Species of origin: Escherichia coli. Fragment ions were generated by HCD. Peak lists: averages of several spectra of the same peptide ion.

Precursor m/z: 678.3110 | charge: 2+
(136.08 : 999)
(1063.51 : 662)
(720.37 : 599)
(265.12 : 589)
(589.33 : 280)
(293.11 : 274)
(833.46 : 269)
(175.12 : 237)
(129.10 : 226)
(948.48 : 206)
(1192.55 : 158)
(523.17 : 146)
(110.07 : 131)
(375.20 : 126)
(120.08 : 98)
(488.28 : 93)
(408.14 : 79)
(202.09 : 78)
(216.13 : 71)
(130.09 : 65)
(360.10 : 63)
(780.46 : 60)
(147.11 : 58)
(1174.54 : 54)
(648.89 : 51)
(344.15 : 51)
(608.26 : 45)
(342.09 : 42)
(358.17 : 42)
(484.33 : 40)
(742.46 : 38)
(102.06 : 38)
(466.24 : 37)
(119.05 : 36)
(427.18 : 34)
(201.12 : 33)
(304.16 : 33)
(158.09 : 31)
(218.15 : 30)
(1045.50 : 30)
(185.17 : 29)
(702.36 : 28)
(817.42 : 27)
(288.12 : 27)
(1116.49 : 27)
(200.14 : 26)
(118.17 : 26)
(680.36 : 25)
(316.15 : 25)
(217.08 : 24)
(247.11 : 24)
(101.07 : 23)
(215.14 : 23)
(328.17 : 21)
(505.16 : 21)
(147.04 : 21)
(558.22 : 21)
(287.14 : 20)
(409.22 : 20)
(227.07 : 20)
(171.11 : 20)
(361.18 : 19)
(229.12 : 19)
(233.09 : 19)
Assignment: YEDDIMTIAER
How sure: very high
Molecular formula: C57H90N14O22S
Bond coverage: 10 of 10
Order taken from the database: none
Explained peaks:
mz,ion
175.12,y1+
304.16,y2+
375.20,y3+
488.28,y4+
589.33,y5+
720.37,y6+
833.46,y7+
948.48,y8+
1063.51,y9+
1192.55,y10+
293.11,b2+
408.14,b3+
523.17,b4+
158.09,y1-NH3+
287.14,y2-NH3+
358.17,y3-NH3+
702.36,y6-H2O+
1045.50,y9-H2O+
1174.54,y10-H2O+
505.16,b4-H2O+
265.12,a2+
201.12,internal-DI-CO
215.14,internal-TI
229.12,internal-DI
233.09,internal-MT
342.09,internal-EDD-H2O
344.15,internal-DDI
360.10,internal-EDD
102.06,Imm-E
136.08,Imm-Y